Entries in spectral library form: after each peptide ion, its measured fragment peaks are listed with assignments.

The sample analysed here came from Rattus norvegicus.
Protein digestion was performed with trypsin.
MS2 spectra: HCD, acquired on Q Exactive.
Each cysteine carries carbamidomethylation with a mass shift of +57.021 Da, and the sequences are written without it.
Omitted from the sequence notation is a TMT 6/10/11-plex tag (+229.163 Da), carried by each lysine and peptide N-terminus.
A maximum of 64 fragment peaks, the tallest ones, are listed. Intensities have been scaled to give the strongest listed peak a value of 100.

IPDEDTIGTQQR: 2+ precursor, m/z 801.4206
110.071 ... 3
112.087 ... 1 = imm. R-17
136.076 ... 1
139.949 ... 2
158.092 ... 6 = y1-17
173.149 ... 6
175.119 ... 15 = y1
176.159 ... 4
186.153 ... 4
188.159 ... 3
213.087 ... 3 = internal-PD
229.166 ... 1
229.186 ... 2
230.170 ... 100 = intact tag
240.097 ... 1
286.150 ... 4 = y2-17
303.177 ... 3 = y2
315.241 ... 1
315.259 ... 48 = a1
342.129 ... 3 = internal-PDE
343.233 ... 1
343.254 ... 40 = b1
376.275 ... 4
397.182 ... 1
400.025 ... 3
400.053 ... 3
457.155 ... 4 = internal-PDED
540.193 ... 3
555.334 ... 8 = b3
558.206 ... 2 = internal-PDEDT
572.277 ... 1 = y5-17
589.305 ... 5 = y5
621.373 ... 5
701.456 ... 5
702.384 ... 3 = y6
731.337 ... 3
750.932 ... 1
759.409 ... 2
769.387 ... 9
792.408 ... 3 = parent-18(2+)
799.401 ... 8 = b5
803.437 ... 22 = y7
807.433 ... 5
882.438 ... 1 = b6-18
900.448 ... 7 = b6
917.401 ... 1
918.466 ... 6 = y8
985.543 ... 1
1029.489 ... 2 = y9-18
1047.504 ... 16 = y9
1162.525 ... 1 = y10
1215.556 ... 3
1241.565 ... 3 = y11-18
1242.552 ... 4 = y11-17
1259.585 ... 58 = y11
1372.661 ... 3
1383.644 ... 1
1427.685 ... 1
1429.671 ... 1
1443.697 ... 4
1444.711 ... 7
1445.693 ... 4
1446.722 ... 5
1447.718 ... 6
Estimated probability: 0.99

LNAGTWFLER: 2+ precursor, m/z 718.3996
110.072 ... 9
112.087 ... 6 = imm. R-17
116.071 ... 10
120.081 ... 50 = imm. F
158.092 ... 8 = y1-17
159.092 ... 38 = imm. W
173.149 ... 9
175.119 ... 73 = y1
186.153 ... 8
188.160 ... 5
215.139 ... 5 = internal-LE-28
230.170 ... 100 = intact tag
233.165 ... 5
243.133 ... 7 = internal-LE
249.123 ... 5
269.124 ... 9
287.135 ... 9 = y2-17
288.133 ... 3 = internal-TW
304.161 ... 5 = y2
315.259 ... 23 = a1
343.254 ... 28 = b1
360.279 ... 4
376.275 ... 5
399.578 ... 6
399.616 ... 6
399.642 ... 4
400.218 ... 5 = y3-17
417.245 ... 4 = y3
427.739 ... 6
429.303 ... 4 = a2
457.297 ... 20 = b2
500.339 ... 5 = a3
528.332 ... 6 = b3
564.311 ... 6 = y4
585.355 ... 14 = b4
658.406 ... 9 = a5
668.391 ... 14 = b5-18
686.403 ... 45 = b5
696.384 ... 6
703.416 ... 5
709.393 ... 5 = parent-18(2+)
709.885 ... 7 = parent-17(2+)
750.391 ... 8 = y5
828.460 ... 4
844.486 ... 11 = a6
854.467 ... 5 = b6-18
862.495 ... 3
872.482 ... 37 = b6
908.463 ... 9 = y7
979.496 ... 9 = y8
991.549 ... 6 = a7
1019.551 ... 24 = b7
1076.510 ... 6 = y9-17
1093.542 ... 35 = y9
1104.503 ... 3
1132.628 ... 6 = b8
1206.625 ... 15
1260.631 ... 3
1261.644 ... 8
1263.640 ... 6
1277.660 ... 14
1278.662 ... 42
1280.669 ... 42
1281.669 ... 50
Estimated probability: 0.99

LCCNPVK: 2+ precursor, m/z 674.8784
101.071 ... 3
104.053 ... 6
110.072 ... 16
155.126 ... 3
173.150 ... 9
174.058 ... 3
186.153 ... 7
201.069 ... 6
201.123 ... 8
215.139 ... 4
219.080 ... 9
227.066 ... 4
229.118 ... 6
230.170 ... 86 = intact tag
240.098 ... 3
243.134 ... 8
244.093 ... 7
247.075 ... 37
315.259 ... 15 = a1
321.069 ... 3
343.254 ... 22 = b1
345.197 ... 3
355.124 ... 6
358.161 ... 8
360.159 ... 10
372.152 ... 3
376.276 ... 100 = y1
418.278 ... 3
435.111 ... 3 = internal-CCN
475.291 ... 6 = a2
475.343 ... 4 = y2
489.360 ... 35
503.285 ... 11 = b2
572.305 ... 3
572.397 ... 44 = y3
600.392 ... 10
617.418 ... 20
635.320 ... 9 = a3
644.345 ... 6
663.315 ... 10 = b3
666.365 ... 9 = parent-17(2+)
669.414 ... 3 = y4-17
686.351 ... 3
686.439 ... 10 = y4
728.450 ... 13
745.475 ... 10
749.363 ... 12 = a4
772.403 ... 9
777.358 ... 35 = b4
843.480 ... 3
846.475 ... 7 = y5
860.504 ... 16
874.412 ... 7 = b5
945.484 ... 6 = a6
973.478 ... 11 = b6
989.551 ... 5
991.490 ... 4
1006.500 ... 17 = y6
1119.582 ... 9
1176.608 ... 6
1191.621 ... 11
1192.621 ... 14
1193.630 ... 36
1194.629 ... 47
Estimated probability: 0.99

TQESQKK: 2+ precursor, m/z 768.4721
153.198 ... 2
155.126 ... 9
156.123 ... 6
157.133 ... 5
159.133 ... 3
173.149 ... 9
175.156 ... 4
176.159 ... 6
178.223 ... 12
178.234 ... 11
186.152 ... 7
188.159 ... 7
230.170 ... 100 = intact tag
287.192 ... 2
303.223 ... 8 = a1
331.217 ... 15 = b1
376.275 ... 25 = y1
431.280 ... 4 = a2
459.276 ... 13 = b2
474.816 ... 8 = y4(2+)
493.284 ... 2
560.322 ... 11 = a3
579.417 ... 5
580.838 ... 5 = b6(2+)
588.319 ... 15 = b3
589.841 ... 12
603.367 ... 7 = y6(2+)
675.351 ... 7 = b4
689.909 ... 7
691.413 ... 11
692.378 ... 5
696.420 ... 3
733.532 ... 15 = y2
746.455 ... 3
759.463 ... 15 = parent-18(2+)
775.414 ... 5 = a5
793.509 ... 5
794.508 ... 6
803.409 ... 13 = b5
820.438 ... 4
861.594 ... 6 = y3
948.624 ... 27 = y4
1006.547 ... 5
1023.565 ... 3
1059.661 ... 3 = y5-18
1077.669 ... 11 = y5
1132.671 ... 6 = a6
1149.648 ... 5
1152.660 ... 3
1160.666 ... 12 = b6
1178.683 ... 14
1191.664 ... 2
1205.721 ... 11 = y6
1221.689 ... 6
1225.704 ... 3
1227.692 ... 10
1306.773 ... 23
1360.789 ... 10
1362.820 ... 5
1363.792 ... 15
1377.806 ... 35
1378.808 ... 73
1380.818 ... 55
1381.815 ... 94
Estimated probability: 0.99